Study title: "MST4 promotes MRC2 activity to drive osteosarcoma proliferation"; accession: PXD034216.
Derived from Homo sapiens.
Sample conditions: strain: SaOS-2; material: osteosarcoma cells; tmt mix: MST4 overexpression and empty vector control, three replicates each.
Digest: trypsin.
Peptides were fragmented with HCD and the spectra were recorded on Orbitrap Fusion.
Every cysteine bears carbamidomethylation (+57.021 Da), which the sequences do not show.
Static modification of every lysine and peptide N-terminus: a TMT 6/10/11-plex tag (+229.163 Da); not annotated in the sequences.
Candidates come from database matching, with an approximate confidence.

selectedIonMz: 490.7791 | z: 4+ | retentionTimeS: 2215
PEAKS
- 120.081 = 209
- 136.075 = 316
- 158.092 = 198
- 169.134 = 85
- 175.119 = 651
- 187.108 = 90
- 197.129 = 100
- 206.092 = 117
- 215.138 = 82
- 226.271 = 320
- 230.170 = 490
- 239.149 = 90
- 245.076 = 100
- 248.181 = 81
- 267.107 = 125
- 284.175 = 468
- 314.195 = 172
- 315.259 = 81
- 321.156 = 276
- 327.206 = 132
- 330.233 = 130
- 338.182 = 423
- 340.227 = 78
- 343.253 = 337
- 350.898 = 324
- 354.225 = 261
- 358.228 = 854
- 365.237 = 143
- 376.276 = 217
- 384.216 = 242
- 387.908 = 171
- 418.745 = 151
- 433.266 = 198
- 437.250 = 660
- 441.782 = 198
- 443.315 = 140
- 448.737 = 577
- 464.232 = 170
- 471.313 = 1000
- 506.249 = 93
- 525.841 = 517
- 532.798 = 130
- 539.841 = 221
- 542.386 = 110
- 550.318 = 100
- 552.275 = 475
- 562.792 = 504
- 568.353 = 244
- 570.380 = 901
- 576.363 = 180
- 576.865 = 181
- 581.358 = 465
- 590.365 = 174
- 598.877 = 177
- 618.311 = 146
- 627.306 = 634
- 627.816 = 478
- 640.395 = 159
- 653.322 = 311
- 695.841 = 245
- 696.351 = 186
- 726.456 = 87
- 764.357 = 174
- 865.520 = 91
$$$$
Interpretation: LFHVRPVTQTDVYR (confidence 0.99)
Modified residues: only the fixed ones; Elemental formula: C87[13C]4H143N24[15N]O23; Calculated monoisotopic mass: 1959.0893 Da; Mass error: -1.0 ppm; Explained intensity: 36%; Bonds covered: 12 of 13; Taxon: Homo sapiens; Residues the ladder does not order: F2-H3
Peak identities: immonium F (120.081), immonium Y (136.075), y1-17 (158.092), y1 (175.119), intact tag (230.170), b3(2+) (314.195), a1 (315.259), y2-17 (321.156), b6(3+) (327.206), y2 (338.182), b1 (343.253), b5-17(2+) (433.266), y3 (437.250), b5(2+) (441.782), b7(2+) (539.841), y4 (552.275), b8-18(2+) (581.358), b8(2+) (590.365), y5 (653.322), b4 (726.456), y6-17 (764.357), b5-17 (865.520)